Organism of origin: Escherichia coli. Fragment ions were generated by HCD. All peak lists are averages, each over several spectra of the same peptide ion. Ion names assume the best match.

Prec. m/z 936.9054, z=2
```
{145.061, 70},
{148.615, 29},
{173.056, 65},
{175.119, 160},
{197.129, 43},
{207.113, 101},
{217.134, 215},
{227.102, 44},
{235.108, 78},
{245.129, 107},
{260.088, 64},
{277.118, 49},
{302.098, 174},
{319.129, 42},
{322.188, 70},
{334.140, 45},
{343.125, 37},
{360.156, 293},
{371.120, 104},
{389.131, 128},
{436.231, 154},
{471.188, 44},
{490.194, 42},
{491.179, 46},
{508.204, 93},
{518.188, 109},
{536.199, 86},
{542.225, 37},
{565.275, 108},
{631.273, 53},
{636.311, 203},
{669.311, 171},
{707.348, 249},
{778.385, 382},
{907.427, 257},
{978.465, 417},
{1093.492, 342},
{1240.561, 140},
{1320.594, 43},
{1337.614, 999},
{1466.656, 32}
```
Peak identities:
* 145.061 = internal-N[+0.9840]G-28
* 173.056 = internal-N[+0.9840]G
* 175.119 = y_1
* 207.113 = a_2
* 217.134 = internal-PF-28
* 227.102 = internal-EP
* 235.108 = b_2
* 245.129 = internal-PF
* 260.088 = internal-SN[+0.9840]G
* 302.098 = internal-N[+0.9840]GE
* 322.188 = y_2
* 334.140 = internal-FDA
* 360.156 = internal-PFD
* 389.131 = internal-SN[+0.9840]GE
* 436.231 = y_3
* 508.204 = a_5
* 518.188 = b_5-18
* 536.199 = b_5
* 565.275 = y_4
* 631.273 = internal-PFDAEA
* 636.311 = y_5
* 669.311 = y_12(2+)
* 707.348 = y_6
* 778.385 = y_7
* 907.427 = y_8
* 978.465 = y_9
* 1093.492 = y_10
* 1240.561 = y_11
* 1320.594 = y_12-17
* 1337.614 = y_12
* 1466.656 = y_13
Sequence: FSN[+0.9840]GEPFDAEAAAENFR (confidence 99%)
Modified residues: deamidation on N3; Chemical formula: C82H113N21O30; Monoisotopic mass: 1871.7962 Da; Backbone bonds with an ion: 14 of 16; Order not shown by the fragments: F1-S2, N3-G4